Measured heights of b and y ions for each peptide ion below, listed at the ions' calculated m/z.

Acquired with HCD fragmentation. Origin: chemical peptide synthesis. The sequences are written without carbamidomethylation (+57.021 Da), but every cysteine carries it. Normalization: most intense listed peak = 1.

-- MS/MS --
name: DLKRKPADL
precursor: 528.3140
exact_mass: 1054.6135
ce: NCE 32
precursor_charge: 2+
ProductMz Intensity Annotation
229.118 0.09 b2
247.129 0.09 y2
369.735 0.04 b6(2+)
405.253 0.70 b7(2+)
414.259 0.52 y7(2+)
415.219 0.17 y4
462.767 1.00 b8(2+)
470.801 0.74 y8(2+)
513.314 0.09 b4
543.314 0.04 y5
641.409 0.26 b5
699.415 0.17 y6
809.499 0.13 b7
827.510 0.26 y7

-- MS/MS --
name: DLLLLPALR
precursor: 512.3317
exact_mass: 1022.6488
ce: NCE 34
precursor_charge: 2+
ProductMz Intensity Annotation
175.119 0.10 y1
228.650 0.07 y4(2+)
229.118 1.00 b2
285.192 0.06 y5(2+)
342.202 0.73 b3
359.240 0.01 y3
455.286 0.15 b4
456.293 0.95 y4
569.377 0.55 y5
682.461 0.56 y6
795.545 0.23 y7

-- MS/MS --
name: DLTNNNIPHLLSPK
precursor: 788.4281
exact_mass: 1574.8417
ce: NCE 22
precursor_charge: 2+
ProductMz Intensity Annotation
229.118 0.06 b2
244.166 0.16 y2
330.166 0.03 b3
331.198 0.27 y3
444.209 0.02 b4
444.282 0.06 y4
557.366 0.04 y5
558.252 0.03 b5
566.827 0.02 y10(2+)
623.849 0.16 y11(2+)
672.295 0.10 b6
674.373 0.46 y12(2+)
694.425 0.02 y6
730.915 0.12 y13(2+)
785.379 0.32 b7
791.477 1.00 y7
904.561 0.09 y8
1018.604 0.10 y9
1019.490 0.03 b9
1245.659 0.19 b11
1246.690 0.10 y11
1332.691 0.13 b12
1347.738 0.03 y12

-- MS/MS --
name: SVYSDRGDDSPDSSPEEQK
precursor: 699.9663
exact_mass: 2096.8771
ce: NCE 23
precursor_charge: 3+
ProductMz Intensity Annotation
147.113 0.02 y1
187.108 0.24 b2
275.171 0.02 y2
315.658 0.05 y5(2+)
350.171 0.03 b3
359.174 0.01 y6(2+)
498.207 0.01 b9(2+)
508.730 0.44 y9(2+)
541.723 0.06 b10(2+)
552.246 0.05 y10(2+)
590.249 0.02 b11(2+)
630.309 0.19 y5
647.763 0.06 b12(2+)
691.279 0.05 b13(2+)
717.341 0.06 y6
734.795 0.04 b14(2+)
773.834 0.01 y14(2+)
804.373 0.10 y7
831.348 0.04 y15(2+)
874.864 0.21 y16(2+)
880.380 0.01 b8
919.400 0.06 y8
956.396 1.00 y17(2+)
995.406 0.04 b9
1016.453 0.10 y9
1082.438 0.21 b10
1103.485 0.02 y10
1468.582 0.01 b14

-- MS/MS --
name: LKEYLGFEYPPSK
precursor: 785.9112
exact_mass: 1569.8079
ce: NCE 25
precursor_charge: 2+
ProductMz Intensity Annotation
147.113 0.21 y1
234.145 0.04 y2
242.186 0.49 b2
331.198 0.18 y3
371.229 0.36 b3
428.250 0.86 y4
534.292 0.13 b4
591.314 0.22 y5
647.376 0.34 b5
704.398 0.09 b6
720.356 0.12 y6
729.369 0.41 y12(2+)
851.466 0.05 b7
867.425 0.15 y7
924.446 1.00 y8
980.509 0.10 b8
1037.530 0.39 y9
1143.572 0.37 b9
1200.594 0.40 y10
1240.625 0.10 b10
1329.636 0.89 y11
1424.710 0.04 b12

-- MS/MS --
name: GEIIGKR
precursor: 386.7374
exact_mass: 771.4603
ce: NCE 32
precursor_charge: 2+
ProductMz Intensity Annotation
175.119 0.81 y1
187.071 0.35 b2
237.163 0.04 y4(2+)
293.705 0.09 y5(2+)
300.155 0.10 b3
303.214 0.09 y2
360.235 0.81 y3
473.319 1.00 y4
586.404 0.49 y5

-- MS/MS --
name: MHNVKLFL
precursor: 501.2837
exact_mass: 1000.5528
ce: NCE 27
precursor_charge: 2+
ProductMz Intensity Annotation
132.102 0.27 y1
269.107 1.00 b2
279.170 0.41 y2
362.202 0.12 b6(2+)
383.150 0.16 b3
435.763 0.84 y7(2+)
482.218 0.21 b4
520.349 0.15 y4
610.313 0.10 b5
619.418 0.11 y5
723.397 0.24 b6
733.461 0.45 y6
870.520 0.36 y7

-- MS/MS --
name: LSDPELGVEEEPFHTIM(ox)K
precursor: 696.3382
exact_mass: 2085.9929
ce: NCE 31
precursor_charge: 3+
ProductMz Intensity Annotation
147.113 0.22 y1
201.123 0.53 b2
294.148 0.42 y2
316.150 0.36 b3
323.173 0.07 y5(2+)
407.232 0.17 y3
445.234 0.27 y7(2+)
508.280 0.27 y4
509.755 0.07 y8(2+)
542.246 0.23 b5
574.276 0.09 y9(2+)
638.798 0.24 y10(2+)
645.339 0.31 y5
655.330 0.11 b6
688.332 0.17 y11(2+)
712.351 0.05 b7
716.842 0.69 y12(2+)
773.385 0.64 y13(2+)
792.407 0.07 y6
811.420 0.04 b8
837.906 0.15 y14(2+)
886.432 1.00 y15(2+)
889.460 0.87 y7
943.946 0.11 y16(2+)
987.462 0.15 y17(2+)
1018.503 0.22 y8
1147.545 0.32 y9
1276.588 0.39 y10
1375.656 0.09 y11
1432.678 0.37 y12
1545.762 0.08 y13

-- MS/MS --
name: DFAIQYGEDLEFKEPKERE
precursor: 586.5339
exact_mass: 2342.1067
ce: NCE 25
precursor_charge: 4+
ProductMz Intensity Annotation
148.060 0.08 y1
263.103 0.38 b2
329.680 0.06 y5(2+)
334.140 0.29 b3
435.566 0.01 y10(3+)
447.224 0.05 b4
473.909 0.01 y11(3+)
516.923 0.01 y12(3+)
531.783 0.03 y8(2+)
535.930 0.08 y13(3+)
575.282 0.02 b5
590.284 0.23 y14(3+)
596.304 0.04 y9(2+)
632.971 0.41 y15(3+)
652.846 0.04 y10(2+)
658.352 0.02 y5
670.665 0.46 y16(3+)
694.344 1.00 y17(3+)
710.359 0.07 y11(2+)
774.881 0.03 y12(2+)
787.394 0.01 y6
803.391 0.17 y13(2+)
884.923 0.29 y14(2+)
948.952 0.11 y15(2+)

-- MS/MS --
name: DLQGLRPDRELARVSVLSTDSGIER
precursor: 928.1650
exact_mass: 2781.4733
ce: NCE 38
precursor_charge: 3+
ProductMz Intensity Annotation
175.119 0.91 y1
229.118 0.09 b2
304.162 0.07 y2
357.177 0.05 b3
414.198 0.09 b4
474.267 0.05 y4
526.286 0.03 b9(2+)
561.299 1.00 y5
582.299 0.03 y11(2+)
676.326 0.04 y6
683.383 0.09 b6
745.402 0.04 y14(2+)
760.918 0.03 b13(2+)
777.374 0.05 y7
780.436 0.11 b7
801.944 0.12 y15(2+)
864.406 0.12 y8
866.465 0.09 y16(2+)
895.463 0.35 b8
944.516 0.11 y17(2+)
977.490 0.12 y9
1163.590 0.14 y11
1262.659 0.04 y12

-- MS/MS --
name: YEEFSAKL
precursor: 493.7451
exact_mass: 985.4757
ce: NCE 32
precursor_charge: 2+
ProductMz Intensity Annotation
132.102 0.09 y1
260.197 0.68 y2
293.113 0.91 b2
331.234 0.26 y3
418.266 0.40 y4
422.156 0.21 b3
565.334 0.42 y5
694.377 1.00 y6
823.420 0.62 y7

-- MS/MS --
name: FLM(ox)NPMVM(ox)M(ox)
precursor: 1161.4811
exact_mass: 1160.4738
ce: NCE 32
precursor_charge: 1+
ProductMz Intensity Annotation
166.053 0.09 y1
261.160 0.22 b2
313.089 0.89 y2
408.195 0.27 b3
412.157 0.77 y3
522.238 0.27 b4
619.291 0.16 b5
640.250 1.00 y5
750.331 0.30 b6
849.400 0.41 b7
996.435 0.08 b8